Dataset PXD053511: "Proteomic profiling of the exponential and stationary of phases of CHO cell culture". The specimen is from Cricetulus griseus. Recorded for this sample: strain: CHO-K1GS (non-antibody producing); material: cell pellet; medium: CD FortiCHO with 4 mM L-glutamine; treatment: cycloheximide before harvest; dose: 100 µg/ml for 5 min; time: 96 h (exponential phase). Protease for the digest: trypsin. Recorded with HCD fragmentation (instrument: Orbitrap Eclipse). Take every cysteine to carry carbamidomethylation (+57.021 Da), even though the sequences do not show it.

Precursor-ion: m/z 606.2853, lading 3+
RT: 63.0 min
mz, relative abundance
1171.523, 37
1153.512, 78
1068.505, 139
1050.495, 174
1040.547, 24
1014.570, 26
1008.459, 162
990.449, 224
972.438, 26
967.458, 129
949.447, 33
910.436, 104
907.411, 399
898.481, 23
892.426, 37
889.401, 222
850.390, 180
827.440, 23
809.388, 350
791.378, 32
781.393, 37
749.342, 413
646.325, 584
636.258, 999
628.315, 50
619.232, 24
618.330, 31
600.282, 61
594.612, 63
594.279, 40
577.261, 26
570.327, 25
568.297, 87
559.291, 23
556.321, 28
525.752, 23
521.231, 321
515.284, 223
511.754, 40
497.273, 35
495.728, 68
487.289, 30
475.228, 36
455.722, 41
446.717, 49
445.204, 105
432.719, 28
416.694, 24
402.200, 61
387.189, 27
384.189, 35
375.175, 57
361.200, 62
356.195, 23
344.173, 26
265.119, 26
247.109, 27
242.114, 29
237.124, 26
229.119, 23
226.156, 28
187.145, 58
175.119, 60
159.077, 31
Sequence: KGTDIMYTGTIDCWR (confident, 99%)
Modified residues: only the fixed ones
Theoretical neutral mass: 1815.8284 Da
Backbone bonds with an ion: 11 of 14
Neutral mass: 1815.834 Da
Order taken from the database: K1-D4
Ion assignments:
m/z 159.077: internal GT
m/z 175.119: y(1)
m/z 229.119: internal DI
m/z 237.124: internal YT-CO
m/z 247.109: internal YT-H2O
m/z 265.119: internal YT
m/z 344.173: y(2)-NH3
m/z 361.200: y(2)
m/z 375.175: y(5)(2+)
m/z 384.189: b(4)-H2O
m/z 387.189: internal GTDI
m/z 402.200: b(4)
m/z 416.694: y(6)-H2O(2+)
m/z 445.204: y(7)-H2O(2+)
m/z 446.717: b(8)-H2O(2+)
m/z 455.722: b(8)(2+)
m/z 475.228: b(9)-H2O(2+)
m/z 487.289: a(5)
m/z 495.728: y(8)-H2O(2+)
m/z 497.273: b(5)-H2O
m/z 515.284: b(5)
m/z 521.231: y(3)
m/z 525.752: b(10)-H2O(2+)
m/z 577.261: y(9)-H2O(2+)
m/z 600.282: p-H2O(3+)
m/z 618.330: a(6)
m/z 619.232: y(4)-NH3
m/z 628.315: b(6)-H2O
m/z 636.258: y(4)
m/z 646.325: b(6)
m/z 749.342: y(5)
m/z 781.393: a(7)
m/z 791.378: b(7)-H2O
m/z 809.388: b(7)
m/z 850.390: y(6)
m/z 889.401: y(7)-H2O
m/z 892.426: b(8)-H2O
m/z 907.411: y(7)
m/z 910.436: b(8)
m/z 949.447: b(9)-H2O
m/z 967.458: b(9)
m/z 990.449: y(8)-H2O
m/z 1008.459: y(8)
m/z 1050.495: b(10)-H2O
m/z 1068.505: b(10)
m/z 1153.512: y(9)-H2O
m/z 1171.523: y(9)